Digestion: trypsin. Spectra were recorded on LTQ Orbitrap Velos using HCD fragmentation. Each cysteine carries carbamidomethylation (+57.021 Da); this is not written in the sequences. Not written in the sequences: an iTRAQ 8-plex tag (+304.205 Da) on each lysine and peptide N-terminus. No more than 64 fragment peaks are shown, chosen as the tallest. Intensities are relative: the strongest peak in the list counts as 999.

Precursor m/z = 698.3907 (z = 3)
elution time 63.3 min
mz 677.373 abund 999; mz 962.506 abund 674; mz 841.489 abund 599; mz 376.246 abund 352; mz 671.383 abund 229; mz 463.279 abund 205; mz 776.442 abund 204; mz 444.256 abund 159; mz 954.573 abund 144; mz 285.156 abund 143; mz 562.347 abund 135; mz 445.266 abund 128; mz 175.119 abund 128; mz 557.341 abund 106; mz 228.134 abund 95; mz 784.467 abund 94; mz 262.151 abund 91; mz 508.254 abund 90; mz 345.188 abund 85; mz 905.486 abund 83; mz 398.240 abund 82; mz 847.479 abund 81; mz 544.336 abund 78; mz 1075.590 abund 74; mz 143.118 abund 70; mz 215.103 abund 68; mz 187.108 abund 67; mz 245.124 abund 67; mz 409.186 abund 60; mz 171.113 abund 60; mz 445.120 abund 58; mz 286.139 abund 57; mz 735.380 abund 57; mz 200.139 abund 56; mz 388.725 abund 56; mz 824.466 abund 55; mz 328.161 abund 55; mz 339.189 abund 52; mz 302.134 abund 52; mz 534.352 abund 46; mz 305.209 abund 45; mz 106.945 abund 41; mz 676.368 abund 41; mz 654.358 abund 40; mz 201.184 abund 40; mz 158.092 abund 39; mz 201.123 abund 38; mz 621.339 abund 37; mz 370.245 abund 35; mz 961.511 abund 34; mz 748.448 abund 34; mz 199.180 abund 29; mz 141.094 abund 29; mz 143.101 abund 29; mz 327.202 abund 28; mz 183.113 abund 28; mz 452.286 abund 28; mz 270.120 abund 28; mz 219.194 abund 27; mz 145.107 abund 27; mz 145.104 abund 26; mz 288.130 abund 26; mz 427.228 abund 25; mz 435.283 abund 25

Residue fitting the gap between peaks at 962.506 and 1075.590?
Here the gap is 113.084, a match for leucine or isoleucine (L/I) with its residue mass of 113.084.

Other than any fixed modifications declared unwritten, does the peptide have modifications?
Yes, it bears oxidation on M15.

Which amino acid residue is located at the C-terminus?
R, arginine.

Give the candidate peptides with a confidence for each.
ASVDVADLIGLNLVM(+15.99)SR (99%)

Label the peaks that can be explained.
143.118 int. VA-CO; 158.092 y1-NH3; 171.113 int. VA; 175.119 y1; 187.108 int. SV; 200.139 int. LN-CO; 215.103 int. VD; 228.134 int. LN; 245.124 y2-NH3; 262.151 y2; 285.156 int. GLN; 286.139 int. DVA; 302.134 int. SVD; 305.209 cleaved tag; 327.202 int. NLV; 345.188 y3-CH4SO; 376.246 b1; 398.240 int. IGLN; 409.186 y3; 435.283 a2; 444.256 y4-CH4SO; 445.266 b2-H2O; 463.279 b2; 508.254 y4; 534.352 a3; 544.336 b3-H2O; 557.341 y5-CH4SO; 562.347 b3; 621.339 y5; 671.383 y6-CH4SO; 677.373 b4; 735.380 y6; 748.448 a5; 776.442 b5; 784.467 y7-CH4SO; 841.489 y8-CH4SO; 847.479 b6; 905.486 y8; 954.573 y9-CH4SO; 962.506 b7; 1075.590 b8

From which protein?
BOS complex subunit TMEM147 (Tmem147, Q2TA63, Rattus norvegicus), residues 74 to 90; the same sequence is also encoded elsewhere (other genes: 1).

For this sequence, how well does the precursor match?
We calculate m/z 698.3908, so the error is -0.1 ppm.